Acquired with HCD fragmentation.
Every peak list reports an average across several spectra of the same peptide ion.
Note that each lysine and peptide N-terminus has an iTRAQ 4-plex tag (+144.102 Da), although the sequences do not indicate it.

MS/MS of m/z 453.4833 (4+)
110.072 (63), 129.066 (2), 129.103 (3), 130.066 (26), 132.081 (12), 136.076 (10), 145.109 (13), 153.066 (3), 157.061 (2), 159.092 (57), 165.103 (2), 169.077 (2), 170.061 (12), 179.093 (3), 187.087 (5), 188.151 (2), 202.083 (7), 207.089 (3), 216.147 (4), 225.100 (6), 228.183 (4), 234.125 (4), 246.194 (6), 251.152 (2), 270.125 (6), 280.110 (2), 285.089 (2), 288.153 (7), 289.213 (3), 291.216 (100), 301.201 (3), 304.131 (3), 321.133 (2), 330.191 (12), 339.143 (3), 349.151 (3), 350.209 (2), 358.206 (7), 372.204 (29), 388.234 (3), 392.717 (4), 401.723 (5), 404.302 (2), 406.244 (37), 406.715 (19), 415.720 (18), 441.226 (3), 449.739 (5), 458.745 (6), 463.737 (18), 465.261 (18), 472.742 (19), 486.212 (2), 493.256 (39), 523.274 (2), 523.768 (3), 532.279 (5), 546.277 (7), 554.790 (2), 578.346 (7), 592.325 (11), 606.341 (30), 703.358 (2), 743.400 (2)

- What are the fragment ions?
  291.216 → y1
110.072 → imm(H)
159.092 → imm(W)
493.256 → b3
406.244 → y2
606.341 → b4
372.204 → b5 2+
406.715 → b6-H2O 2+
472.742 → b7 2+
465.261 → a3
463.737 → b7-H2O 2+
415.720 → b6 2+
145.109 → tag ion
330.191 → b2
592.325 → y3
136.076 → imm(Y)
578.346 → a4
202.083 → int SN
288.153 → y3-NH3 2+
546.277 → b8 2+
225.100 → int HS
216.147 → b1
339.143 → int HSN
388.234 → y2-H2O
349.151 → int SNF
207.089 → int HS-H2O
321.133 → int HSN-H2O
188.151 → a1
251.152 → int LH
743.400 → b5
486.212 → int HSNF

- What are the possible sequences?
  ANYLHSNFQWDK, probability 99%